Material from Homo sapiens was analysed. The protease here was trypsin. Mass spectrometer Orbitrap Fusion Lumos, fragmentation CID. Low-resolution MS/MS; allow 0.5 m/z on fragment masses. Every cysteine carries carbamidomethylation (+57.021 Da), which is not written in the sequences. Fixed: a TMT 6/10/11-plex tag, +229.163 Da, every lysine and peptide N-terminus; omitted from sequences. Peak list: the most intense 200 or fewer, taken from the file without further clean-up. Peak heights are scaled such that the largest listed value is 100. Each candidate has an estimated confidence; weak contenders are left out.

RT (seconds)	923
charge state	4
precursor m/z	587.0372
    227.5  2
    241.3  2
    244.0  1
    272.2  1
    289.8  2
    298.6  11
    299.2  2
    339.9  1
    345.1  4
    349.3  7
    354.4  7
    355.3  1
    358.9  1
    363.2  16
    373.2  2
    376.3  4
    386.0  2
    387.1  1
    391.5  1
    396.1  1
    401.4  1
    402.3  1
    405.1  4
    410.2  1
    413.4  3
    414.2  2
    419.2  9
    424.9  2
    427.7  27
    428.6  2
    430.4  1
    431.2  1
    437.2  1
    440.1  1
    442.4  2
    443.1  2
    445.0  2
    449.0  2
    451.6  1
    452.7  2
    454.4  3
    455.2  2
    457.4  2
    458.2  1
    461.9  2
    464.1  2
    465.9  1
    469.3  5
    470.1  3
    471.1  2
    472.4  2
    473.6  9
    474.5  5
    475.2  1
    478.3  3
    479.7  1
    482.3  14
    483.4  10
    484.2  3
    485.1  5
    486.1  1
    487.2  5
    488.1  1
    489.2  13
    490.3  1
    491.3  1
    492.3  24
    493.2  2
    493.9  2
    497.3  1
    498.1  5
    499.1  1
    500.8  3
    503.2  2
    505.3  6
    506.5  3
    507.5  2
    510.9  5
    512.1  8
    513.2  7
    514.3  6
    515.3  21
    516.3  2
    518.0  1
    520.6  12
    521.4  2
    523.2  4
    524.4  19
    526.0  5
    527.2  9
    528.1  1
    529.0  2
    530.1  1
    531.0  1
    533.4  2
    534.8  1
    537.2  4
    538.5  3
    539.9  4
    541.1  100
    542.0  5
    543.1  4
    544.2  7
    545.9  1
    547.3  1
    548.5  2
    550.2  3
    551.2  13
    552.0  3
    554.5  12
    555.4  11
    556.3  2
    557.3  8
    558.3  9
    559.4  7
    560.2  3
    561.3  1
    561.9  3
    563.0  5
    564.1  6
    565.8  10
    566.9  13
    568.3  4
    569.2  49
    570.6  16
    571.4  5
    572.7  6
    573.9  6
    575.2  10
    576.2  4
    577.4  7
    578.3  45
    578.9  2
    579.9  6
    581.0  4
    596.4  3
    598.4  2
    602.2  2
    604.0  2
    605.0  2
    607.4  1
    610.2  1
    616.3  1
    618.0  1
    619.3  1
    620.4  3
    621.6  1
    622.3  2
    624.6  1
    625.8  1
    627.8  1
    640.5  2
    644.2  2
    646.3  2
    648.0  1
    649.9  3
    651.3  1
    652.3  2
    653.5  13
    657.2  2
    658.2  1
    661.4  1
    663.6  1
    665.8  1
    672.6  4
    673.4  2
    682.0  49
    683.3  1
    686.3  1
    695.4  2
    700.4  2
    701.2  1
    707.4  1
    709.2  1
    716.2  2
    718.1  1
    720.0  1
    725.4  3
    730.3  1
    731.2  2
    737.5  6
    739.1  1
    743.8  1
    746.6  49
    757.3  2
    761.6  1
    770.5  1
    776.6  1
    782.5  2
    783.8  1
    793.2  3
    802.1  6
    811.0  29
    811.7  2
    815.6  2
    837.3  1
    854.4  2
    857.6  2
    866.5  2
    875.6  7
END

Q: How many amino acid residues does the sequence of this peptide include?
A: 16 residues long.

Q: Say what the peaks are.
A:
376.3	y1 +K
505.3	y2 +E
620.4	y3 +D
524.4	y7^2
653.5	y9^2 +EE
682.0	y10^2 +G
746.6	y11^2 +E
811.0	y12^2 +E
541.1	y12^3
345.1	b1 +D
482.3	b2 +H
596.4	b3 +N
298.6	b3^2
725.4	b4 +E
363.2	b4^2
427.7	b5^2 +E
578.3	b3-H2O or y13-H2O^3
621.6	y3 M+1

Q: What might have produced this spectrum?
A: {"DHNEEEGEETGLRDEK": "99%"}